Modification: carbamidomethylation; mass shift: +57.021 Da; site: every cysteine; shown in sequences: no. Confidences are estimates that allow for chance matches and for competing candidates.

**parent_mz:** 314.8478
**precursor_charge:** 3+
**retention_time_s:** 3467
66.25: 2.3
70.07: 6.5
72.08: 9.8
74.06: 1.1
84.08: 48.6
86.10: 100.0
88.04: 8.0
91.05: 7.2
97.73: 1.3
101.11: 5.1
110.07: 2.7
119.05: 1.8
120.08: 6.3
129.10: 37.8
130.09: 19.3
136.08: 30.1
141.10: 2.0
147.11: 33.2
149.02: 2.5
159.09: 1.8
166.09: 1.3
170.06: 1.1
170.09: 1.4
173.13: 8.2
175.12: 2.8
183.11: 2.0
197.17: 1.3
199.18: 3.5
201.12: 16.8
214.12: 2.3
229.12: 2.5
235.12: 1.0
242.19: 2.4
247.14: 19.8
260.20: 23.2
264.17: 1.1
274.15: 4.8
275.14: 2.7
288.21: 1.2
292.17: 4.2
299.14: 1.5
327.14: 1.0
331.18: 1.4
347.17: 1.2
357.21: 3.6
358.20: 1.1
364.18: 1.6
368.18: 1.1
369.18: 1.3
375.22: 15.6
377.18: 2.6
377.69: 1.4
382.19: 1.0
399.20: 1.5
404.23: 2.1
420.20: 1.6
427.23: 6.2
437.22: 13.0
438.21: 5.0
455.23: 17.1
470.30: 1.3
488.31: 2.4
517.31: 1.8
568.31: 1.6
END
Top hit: KYYLDLK
Estimated confidence: very high
Chemical formula: C46H71N9O12
Theoretical neutral mass: 941.5222 Da
Bonds covered: 5 of 6
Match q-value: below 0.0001
Neutral mass: 941.522 Da
Assignments: 86.10 immonium L/I; 84.08 immonium K-NH3; 129.10 y_1-H2O; 147.11 y_1; 136.08 immonium Y; 260.20 y_2; 130.09 y_1-NH3; 455.23 b_3; 201.12 int. LD-CO; 375.22 y_3; 437.22 b_3-H2O; 88.04 immonium D; 427.23 a_3; 101.11 a_1; 274.15 b_2-H2O; 292.17 b_2; 357.21 y_3-H2O; 275.14 b_2-NH3; 229.12 int. LD; 242.19 y_2-H2O; 488.31 y_4; 568.31 b_4; 299.14 int. YY-CO; 470.30 y_4-H2O; 264.17 a_2; 74.06 y_1^2; 327.14 int. YY

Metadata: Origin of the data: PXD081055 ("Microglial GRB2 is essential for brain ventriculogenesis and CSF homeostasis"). The sample comes from Mus musculus. Sample conditions: material: whole brain; genotype: wild type (Grb2 fl/fl control). Proteins were proteolysed with trypsin. Peptides were fragmented with HCD and the spectra were recorded on Q Exactive Plus.